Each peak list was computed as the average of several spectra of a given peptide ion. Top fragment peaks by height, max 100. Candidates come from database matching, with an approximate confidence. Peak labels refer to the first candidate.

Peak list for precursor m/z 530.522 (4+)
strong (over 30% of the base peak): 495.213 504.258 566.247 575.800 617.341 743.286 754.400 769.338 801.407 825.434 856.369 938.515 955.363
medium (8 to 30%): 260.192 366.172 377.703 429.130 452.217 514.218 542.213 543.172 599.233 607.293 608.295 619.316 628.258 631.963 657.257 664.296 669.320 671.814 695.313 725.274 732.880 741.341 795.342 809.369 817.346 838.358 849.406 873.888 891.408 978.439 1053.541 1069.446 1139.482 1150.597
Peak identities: 260.192 [y2]; 366.172 [int(HLD)]; 377.703 [y6++]; 429.130 [int(C[+57.0215]MH)]; 495.213 [int(HLDE)]; 504.258 [y4]; 542.213 [int(LC[+57.0215]MH)]; 575.800 [y10++]; 617.341 [y5]; 619.316 [y11++]; 669.320 [y18+++]; 732.880 [y14++]; 741.341 [a7]; 754.400 [y6]; 769.338 [b7]; 801.407 [y15++]; 825.434 [y7]; 938.515 [y8]; 1053.541 [y9]; 1150.597 [y10]
Ranked matches:
1. ILC[+57.0215]MHGGLSPDLAHLDEIK, 99%
PTMs: carbamidomethylation on C3
Explained intensity: 52%
Order not fixed by the main ion series: L2-M4, D16-E17, I18-K19

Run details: The sample comes from Zea mays. The experiment used CID for fragmentation.